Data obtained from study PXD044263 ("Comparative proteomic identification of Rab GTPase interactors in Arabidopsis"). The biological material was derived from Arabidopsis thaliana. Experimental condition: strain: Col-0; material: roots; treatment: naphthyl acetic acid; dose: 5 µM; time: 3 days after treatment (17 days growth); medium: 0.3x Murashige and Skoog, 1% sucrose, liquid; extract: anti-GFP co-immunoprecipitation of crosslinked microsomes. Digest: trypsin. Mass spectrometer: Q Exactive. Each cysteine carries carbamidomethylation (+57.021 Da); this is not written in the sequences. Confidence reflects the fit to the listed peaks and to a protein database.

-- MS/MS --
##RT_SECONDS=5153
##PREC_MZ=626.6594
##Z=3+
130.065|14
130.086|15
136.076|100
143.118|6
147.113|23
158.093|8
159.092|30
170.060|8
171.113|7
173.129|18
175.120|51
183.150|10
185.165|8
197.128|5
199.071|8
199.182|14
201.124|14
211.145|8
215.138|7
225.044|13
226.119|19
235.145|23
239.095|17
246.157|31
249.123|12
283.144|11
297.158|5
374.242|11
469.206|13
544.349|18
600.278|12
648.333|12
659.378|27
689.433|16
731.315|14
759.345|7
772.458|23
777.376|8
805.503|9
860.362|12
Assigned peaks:
| m/z | ion |
|---|---|
| 136.076 | immonium Y |
| 659.378 | y(6) |
| 772.458 | y(7) |
| 147.113 | y(1) |
| 544.349 | y(5) |
| 130.086 | y(1)-17 |
| 469.206 | internal PQAGD |
| 374.242 | y(3) |
| 283.144 | a(2) |
| 297.158 | internal PQA |
Interpretation: FYDPQAGDVLIDGINLK
Confidence in the match: 0.90
Monoisotopic mass: 1876.9571 Da; Explained intensity: 37%; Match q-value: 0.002; Measured neutral mass: 1876.956 Da; Order not shown by the fragments: F1-L10, G13-I14, N15-L16